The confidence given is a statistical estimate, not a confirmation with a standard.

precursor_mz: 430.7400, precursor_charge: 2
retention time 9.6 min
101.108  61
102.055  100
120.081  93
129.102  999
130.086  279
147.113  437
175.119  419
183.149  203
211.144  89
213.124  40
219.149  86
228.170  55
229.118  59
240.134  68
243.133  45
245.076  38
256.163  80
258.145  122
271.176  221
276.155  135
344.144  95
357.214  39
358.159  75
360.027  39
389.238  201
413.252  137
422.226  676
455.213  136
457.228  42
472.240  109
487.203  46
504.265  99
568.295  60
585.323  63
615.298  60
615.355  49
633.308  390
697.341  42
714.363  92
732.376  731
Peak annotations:
147.113 y1 +K
276.155 y2 +E
389.238 y3 +L
504.265 y4 +D
633.308 y5 +E
732.376 y6 +V
228.170 b2 +KV
357.214 b3 +E
472.240 b4 +D
585.323 b5 +L
714.363 b6 +E
129.102 y1-18
130.086 y1-17
258.145 y2-18
615.298 y5-18
211.144 b2-17
455.213 b4-17
568.295 b5-17
697.341 b6-17
101.108 a1
422.226 p-17^2+
229.118 VE internal
243.133 LE internal
245.076 ED internal
344.144 VED internal
358.159 EDL internal
457.228 VEDL internal
487.203 EDLE internal
102.055 imm E
Peptide: KVEDLEK
Estimated probability: 0.99
Modified residues: none | Formula: C37H65N9O14 | Monoisotopic mass: 859.4651 Da | Bond coverage: 6 of 6 | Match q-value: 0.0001 | Precursor neutral mass: 859.465 Da | Residues the ladder does not order: none

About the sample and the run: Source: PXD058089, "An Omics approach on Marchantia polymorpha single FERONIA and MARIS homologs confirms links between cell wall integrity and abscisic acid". The material is from Marchantia polymorpha. Sample details: run type: fraction series; material: thallus with rhizoids; pooled conditions: Tak-1, Tak-2, Mpfer-1, Mpmri-1; extract: strong cation exchange fractionation; fraction: SCX fraction 7. Enzyme used for proteolysis: trypsin. Setup: Q Exactive Plus, HCD.